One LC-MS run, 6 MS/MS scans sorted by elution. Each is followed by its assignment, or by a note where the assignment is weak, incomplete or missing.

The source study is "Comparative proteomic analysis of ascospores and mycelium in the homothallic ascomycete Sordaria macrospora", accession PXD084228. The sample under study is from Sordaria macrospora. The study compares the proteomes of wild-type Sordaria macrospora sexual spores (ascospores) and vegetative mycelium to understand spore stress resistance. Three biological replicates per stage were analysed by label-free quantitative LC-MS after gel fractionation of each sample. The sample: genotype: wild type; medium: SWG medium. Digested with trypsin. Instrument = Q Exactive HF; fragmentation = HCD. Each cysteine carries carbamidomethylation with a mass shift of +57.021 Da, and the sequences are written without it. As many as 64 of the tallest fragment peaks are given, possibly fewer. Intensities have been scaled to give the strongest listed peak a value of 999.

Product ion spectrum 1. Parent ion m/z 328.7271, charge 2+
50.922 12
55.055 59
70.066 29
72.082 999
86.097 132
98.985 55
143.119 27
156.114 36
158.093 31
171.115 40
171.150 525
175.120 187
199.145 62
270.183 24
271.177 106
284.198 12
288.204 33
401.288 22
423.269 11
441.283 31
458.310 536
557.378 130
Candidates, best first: unknown

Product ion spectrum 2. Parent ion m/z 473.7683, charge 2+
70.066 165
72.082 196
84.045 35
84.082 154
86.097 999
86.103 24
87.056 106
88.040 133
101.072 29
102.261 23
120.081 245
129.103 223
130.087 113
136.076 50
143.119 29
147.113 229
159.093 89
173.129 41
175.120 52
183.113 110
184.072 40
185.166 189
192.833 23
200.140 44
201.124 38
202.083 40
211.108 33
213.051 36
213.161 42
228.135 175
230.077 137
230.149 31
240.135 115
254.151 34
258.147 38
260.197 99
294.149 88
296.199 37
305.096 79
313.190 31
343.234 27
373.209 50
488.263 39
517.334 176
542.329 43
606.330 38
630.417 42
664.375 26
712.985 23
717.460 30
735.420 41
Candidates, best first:
1. NDSLGSLLK (medium, 80%)
2. something unlisted (very low, 20%)
Ion assignments: 84.082: immonium K-NH3; 86.097: immonium L/I; 87.056: a1+; 88.040: immonium D; 129.103: y1-H2O+; 130.087: y1-NH3+; 147.113: y1+; 173.129: int(SL-CO); 183.113: int(SL-H2O); 201.124: int(SL); 202.083: a2+; 213.051: b2-NH3+; 230.077: b2+; 240.135: int(SLG-H2O); 258.147: int(SLG); 260.197: y2+; 517.334: y5+; 630.417: y6+; 717.460: y7+

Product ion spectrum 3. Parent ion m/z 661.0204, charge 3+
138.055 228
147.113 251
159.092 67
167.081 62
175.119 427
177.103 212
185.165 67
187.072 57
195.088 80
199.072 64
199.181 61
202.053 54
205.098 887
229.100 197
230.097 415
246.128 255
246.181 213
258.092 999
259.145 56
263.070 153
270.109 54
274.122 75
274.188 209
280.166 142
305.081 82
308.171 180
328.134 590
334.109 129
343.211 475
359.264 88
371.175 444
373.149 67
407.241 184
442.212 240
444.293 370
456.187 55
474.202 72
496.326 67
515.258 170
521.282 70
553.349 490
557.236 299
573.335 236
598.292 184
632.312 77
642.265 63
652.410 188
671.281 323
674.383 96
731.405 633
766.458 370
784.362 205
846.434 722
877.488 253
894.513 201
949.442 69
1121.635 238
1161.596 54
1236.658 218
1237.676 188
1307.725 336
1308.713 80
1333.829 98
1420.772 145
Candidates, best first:
1. FGVPCIADGGIQNVGHIVK (high, 99%)
Mods: only the fixed ones
Ion assignments: 147.113: y1+; 177.103: a2+; 205.098: b2+; 246.181: y2+; 308.171: int(GHI); 359.264: y3+; 371.175: int(PCI); 407.241: int(VGHI); 442.212: int(PCIA); 496.326: y4+; 553.349: y5+; 557.236: int(PCIAD); 652.410: y6+; 766.458: y7+; 877.488: y8-NH3+; 894.513: y8+; 1121.635: y11+; 1236.658: y12+; 1307.725: y13+; 1420.772: y14+

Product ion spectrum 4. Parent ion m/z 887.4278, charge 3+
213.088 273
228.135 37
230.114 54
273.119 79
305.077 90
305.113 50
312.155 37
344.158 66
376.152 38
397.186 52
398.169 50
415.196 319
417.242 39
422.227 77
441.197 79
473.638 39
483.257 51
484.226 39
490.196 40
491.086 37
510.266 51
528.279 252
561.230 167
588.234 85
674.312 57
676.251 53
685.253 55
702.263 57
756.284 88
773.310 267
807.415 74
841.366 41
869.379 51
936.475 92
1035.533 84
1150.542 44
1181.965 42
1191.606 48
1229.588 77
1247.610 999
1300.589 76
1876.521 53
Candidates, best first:
1. SGQAAIPDPYDNAIPDVEANSITSSK (fairly high, 90%)
Mods: none
Ion assignments: 213.088: int(PD); 273.119: b3+; 312.155: int(PDV); 344.158: b4+; 376.152: int(DPY); 397.186: b5-H2O+; 398.169: b5-NH3+; 415.196: b5+; 422.227: y4+; 441.197: int(PDVE); 490.196: int(PYDN); 510.266: b6-H2O+; 528.279: b6+; 561.230: int(PYDNA); 588.234: int(PDPYD); 674.312: int(PYDNAI); 807.415: y8+; 936.475: y9+; 1035.533: y10+; 1150.542: y11+; 1229.588: y12-H2O+; 1247.610: y12+; 1300.589: b13+

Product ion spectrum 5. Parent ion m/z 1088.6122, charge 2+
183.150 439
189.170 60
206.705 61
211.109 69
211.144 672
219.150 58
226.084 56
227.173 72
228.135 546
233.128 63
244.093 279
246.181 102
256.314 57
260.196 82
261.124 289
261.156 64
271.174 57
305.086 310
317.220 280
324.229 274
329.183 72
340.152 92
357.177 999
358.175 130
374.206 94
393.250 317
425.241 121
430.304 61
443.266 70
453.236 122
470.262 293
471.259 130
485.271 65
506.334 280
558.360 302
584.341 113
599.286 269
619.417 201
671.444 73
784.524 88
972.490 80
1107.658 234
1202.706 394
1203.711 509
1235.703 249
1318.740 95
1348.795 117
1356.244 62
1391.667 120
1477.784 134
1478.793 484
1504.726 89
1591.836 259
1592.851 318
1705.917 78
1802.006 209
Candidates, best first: not identified

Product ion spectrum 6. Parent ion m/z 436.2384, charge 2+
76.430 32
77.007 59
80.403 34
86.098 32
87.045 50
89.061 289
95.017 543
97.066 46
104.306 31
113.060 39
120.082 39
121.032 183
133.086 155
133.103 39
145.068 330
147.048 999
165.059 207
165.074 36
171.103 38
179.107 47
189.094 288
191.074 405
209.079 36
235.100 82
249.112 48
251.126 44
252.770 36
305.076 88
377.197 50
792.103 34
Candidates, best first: unknown